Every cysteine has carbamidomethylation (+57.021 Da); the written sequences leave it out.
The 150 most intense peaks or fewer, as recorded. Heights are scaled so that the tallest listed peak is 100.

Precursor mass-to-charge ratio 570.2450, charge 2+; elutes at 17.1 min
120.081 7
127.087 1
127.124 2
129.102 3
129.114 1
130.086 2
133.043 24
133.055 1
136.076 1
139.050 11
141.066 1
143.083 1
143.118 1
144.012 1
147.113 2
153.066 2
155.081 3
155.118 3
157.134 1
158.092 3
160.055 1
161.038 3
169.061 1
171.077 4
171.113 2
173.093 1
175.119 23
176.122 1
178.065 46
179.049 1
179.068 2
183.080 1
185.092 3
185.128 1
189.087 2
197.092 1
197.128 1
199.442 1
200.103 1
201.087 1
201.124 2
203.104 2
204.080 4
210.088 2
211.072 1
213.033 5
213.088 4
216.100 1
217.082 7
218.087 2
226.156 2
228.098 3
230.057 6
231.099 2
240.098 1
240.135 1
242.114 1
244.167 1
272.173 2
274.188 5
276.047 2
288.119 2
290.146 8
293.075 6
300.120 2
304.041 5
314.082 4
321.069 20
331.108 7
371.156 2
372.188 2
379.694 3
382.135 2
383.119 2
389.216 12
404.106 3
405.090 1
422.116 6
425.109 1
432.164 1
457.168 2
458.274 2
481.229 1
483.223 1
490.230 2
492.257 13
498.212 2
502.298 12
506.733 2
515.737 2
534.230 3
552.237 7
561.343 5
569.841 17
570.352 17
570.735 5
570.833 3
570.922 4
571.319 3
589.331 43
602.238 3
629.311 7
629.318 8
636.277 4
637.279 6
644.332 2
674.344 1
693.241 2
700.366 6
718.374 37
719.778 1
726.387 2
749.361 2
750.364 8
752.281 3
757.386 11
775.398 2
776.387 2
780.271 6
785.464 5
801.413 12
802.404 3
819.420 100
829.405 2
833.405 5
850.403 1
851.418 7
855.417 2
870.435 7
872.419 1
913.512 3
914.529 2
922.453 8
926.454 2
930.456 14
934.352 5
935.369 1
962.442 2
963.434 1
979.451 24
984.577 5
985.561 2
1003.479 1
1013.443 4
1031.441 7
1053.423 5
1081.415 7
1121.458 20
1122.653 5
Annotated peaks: 129.114 imm(R), 133.043 a1, 158.092 y1-17, 175.119 y1, 176.122 y1 M+1, 189.087 internal ES-28, 201.124 internal SL, 203.104 internal TE-28, 213.088 internal TE-18, 217.082 internal ES, 218.087 internal ES M+1, 231.099 internal TE, 290.146 y2, 293.075 a2, 321.069 b2, 372.188 y3-17, 389.216 y3, 404.106 b3-18, 422.116 b3, 481.229 y8-18(2+), 490.230 y8(2+), 502.298 y4, 589.331 y5, 700.366 y6-18, 718.374 y6, 801.413 y7-18, 819.420 y7, 979.451 y8
Peptide call: CCTESLVN(+0.98)R (99%)
Mods: deamidation on N8
Elemental formula: C43H74N14O18S2
Error: +0.7 ppm
Bonds covered: 8 of 8
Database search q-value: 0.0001
Precursor neutral mass: 1138.475 Da
Order not shown by the fragments: none

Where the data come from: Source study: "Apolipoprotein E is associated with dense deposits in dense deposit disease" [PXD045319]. Origin (species): Homo sapiens. Conditions of this sample: material: laser-microdissected glomeruli (FFPE kidney biopsy). Proteolytic enzyme: trypsin.